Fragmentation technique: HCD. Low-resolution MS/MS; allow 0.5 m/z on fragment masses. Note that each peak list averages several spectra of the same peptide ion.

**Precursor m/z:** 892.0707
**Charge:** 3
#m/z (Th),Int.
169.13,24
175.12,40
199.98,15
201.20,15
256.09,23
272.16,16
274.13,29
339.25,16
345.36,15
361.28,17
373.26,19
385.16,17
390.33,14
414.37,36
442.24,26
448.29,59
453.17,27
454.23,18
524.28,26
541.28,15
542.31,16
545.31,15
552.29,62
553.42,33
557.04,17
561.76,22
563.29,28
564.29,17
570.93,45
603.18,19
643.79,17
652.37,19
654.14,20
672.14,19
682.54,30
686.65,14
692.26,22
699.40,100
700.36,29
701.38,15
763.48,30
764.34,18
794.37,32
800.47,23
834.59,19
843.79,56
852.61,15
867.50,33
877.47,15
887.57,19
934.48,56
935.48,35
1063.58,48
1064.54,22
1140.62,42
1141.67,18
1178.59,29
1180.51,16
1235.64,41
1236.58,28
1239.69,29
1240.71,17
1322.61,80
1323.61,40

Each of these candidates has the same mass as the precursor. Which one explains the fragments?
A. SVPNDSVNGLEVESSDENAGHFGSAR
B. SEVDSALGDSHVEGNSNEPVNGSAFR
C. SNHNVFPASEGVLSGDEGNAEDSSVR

Option: C; peptide: SNHNVFPASEGVLSGDEGNAEDSSVR.

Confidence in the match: secure, 99%
Ion assignments: {"y1": 175.12, "y2": 274.13, "y3": 361.28, "y4": 448.29, "y5": 563.29, "y6": 692.26, "y7": 763.48, "y8": 877.47, "y9": 934.48, "y10": 1063.58, "y11": 1178.59, "y12": 1235.64, "y13": 1322.61, "b3": 339.25, "b4": 453.17, "b5": 552.29, "b6": 699.40, "b8": 867.50, "b10 2+": 542.31, "b11": 1140.62, "b11 2+": 570.93, "b12": 1239.69, "y5-H2O": 545.31, "b6 iso1": 700.36, "y7 iso1": 764.34, "y9 iso1": 935.48, "y10 iso1": 1064.54, "b11 iso1": 1141.67, "y12 iso1": 1236.58, "b12 iso1": 1240.71, "y13 iso1": 1323.61}